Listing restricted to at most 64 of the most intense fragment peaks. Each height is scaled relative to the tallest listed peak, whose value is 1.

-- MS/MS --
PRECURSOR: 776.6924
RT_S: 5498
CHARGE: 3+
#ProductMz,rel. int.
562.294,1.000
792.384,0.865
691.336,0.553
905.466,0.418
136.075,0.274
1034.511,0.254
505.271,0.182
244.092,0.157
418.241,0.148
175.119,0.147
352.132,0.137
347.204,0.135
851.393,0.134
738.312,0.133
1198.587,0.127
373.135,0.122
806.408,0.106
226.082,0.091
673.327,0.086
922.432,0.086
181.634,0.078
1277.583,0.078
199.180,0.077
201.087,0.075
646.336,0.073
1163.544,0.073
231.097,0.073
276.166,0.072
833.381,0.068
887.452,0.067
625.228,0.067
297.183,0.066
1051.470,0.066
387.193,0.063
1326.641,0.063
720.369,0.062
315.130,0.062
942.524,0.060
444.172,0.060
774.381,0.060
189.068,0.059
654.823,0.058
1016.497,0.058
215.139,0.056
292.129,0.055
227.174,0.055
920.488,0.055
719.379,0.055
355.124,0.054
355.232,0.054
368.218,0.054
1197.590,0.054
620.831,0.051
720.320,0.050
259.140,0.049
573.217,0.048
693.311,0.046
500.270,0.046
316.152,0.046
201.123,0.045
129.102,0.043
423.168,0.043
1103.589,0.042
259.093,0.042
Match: MGYASDLLAENEELTEGSAATR
Estimated probability: 99%
Molecular formula: C96H154N26O39S; Calculated mass: 2327.0587 Da; Mass error: -1.4 ppm; Bond coverage: 19 of 21; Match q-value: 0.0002; Stretches of unproven order: M1-G2, S5-D6
Peak labels: [(175.12, "y1"), (276.17, "y2"), (347.20, "y3"), (418.24, "y4"), (505.27, "y5"), (562.29, "y6"), (691.34, "y7"), (792.38, "y8"), (905.47, "y9"), (1034.51, "y10"), (1163.54, "y11"), (1277.58, "y12"), (189.07, "b2"), (352.13, "b3"), (423.17, "b4"), (625.23, "b6"), (738.31, "b7"), (851.39, "b8"), (922.43, "b9"), (1051.47, "b10"), (259.14, "y2-NH3"), (673.33, "y7-H2O"), (887.45, "y9-H2O"), (1016.50, "y10-H2O"), (833.38, "b8-H2O"), (199.18, "internal-LL-CO"), (201.09, "internal-AE"), (215.14, "internal-LT"), (226.08, "internal-EN-H2O"), (227.17, "internal-LL"), (231.10, "internal-TE"), (244.09, "internal-EN"), (259.09, "internal-EE"), (292.13, "internal-GYA"), (315.13, "internal-AEN"), (316.15, "internal-SDL"), (355.12, "internal-ENE-H2O"), (373.14, "internal-ENE"), (444.17, "internal-AENE"), (136.08, "imm Y")]

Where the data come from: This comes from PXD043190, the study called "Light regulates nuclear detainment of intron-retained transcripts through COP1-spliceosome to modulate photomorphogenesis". Species: Arabidopsis thaliana. Recorded for this sample: genotype: DCS3 overexpression (HA tag); treatment: immunoprecipitation bait DCS3 (HA tag). The protease used was trypsin. Measured on Orbitrap Fusion (HCD).